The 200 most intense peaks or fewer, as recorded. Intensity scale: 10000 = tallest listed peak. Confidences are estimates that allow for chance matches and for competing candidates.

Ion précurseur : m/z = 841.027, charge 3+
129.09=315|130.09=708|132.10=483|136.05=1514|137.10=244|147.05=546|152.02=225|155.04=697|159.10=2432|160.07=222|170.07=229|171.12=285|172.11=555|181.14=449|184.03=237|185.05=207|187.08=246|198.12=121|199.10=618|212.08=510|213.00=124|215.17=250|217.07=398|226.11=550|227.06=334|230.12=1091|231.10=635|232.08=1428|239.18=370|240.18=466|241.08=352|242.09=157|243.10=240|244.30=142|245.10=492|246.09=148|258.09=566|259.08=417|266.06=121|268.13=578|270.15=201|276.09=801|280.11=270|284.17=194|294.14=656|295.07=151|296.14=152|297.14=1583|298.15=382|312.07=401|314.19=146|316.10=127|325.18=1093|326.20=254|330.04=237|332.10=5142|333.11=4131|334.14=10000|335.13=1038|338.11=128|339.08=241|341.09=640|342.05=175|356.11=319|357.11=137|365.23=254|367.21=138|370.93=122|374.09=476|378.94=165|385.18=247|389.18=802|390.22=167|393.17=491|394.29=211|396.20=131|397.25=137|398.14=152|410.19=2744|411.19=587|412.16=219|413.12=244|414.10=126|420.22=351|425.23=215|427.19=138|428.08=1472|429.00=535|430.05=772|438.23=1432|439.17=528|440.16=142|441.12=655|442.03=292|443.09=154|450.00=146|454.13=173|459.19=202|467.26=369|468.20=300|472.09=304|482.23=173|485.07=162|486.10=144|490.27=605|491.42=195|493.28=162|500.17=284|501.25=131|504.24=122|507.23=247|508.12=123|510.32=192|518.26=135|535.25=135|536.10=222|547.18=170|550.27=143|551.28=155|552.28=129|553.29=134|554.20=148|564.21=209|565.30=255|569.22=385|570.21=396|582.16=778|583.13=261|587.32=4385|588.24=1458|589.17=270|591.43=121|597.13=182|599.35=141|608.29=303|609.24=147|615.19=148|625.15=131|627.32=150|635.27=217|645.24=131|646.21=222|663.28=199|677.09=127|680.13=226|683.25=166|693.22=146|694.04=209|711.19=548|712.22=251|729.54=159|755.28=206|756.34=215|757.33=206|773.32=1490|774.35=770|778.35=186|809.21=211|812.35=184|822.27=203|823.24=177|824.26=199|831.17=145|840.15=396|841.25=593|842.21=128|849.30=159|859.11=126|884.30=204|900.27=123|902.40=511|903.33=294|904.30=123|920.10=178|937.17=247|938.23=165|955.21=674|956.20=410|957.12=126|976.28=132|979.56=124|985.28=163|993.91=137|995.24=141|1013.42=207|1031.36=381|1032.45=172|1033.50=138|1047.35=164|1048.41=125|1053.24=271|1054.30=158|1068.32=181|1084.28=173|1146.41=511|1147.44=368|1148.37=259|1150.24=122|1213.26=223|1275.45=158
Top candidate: unassigned
Neutral mass: 2520.059 Da

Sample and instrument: Species: Mus musculus. Sample conditions: material: endothelial cells; extract: phosphopeptide enrichment, TiO2. Run on Orbitrap Fusion Lumos. Fragment tolerance: 0.5 m/z.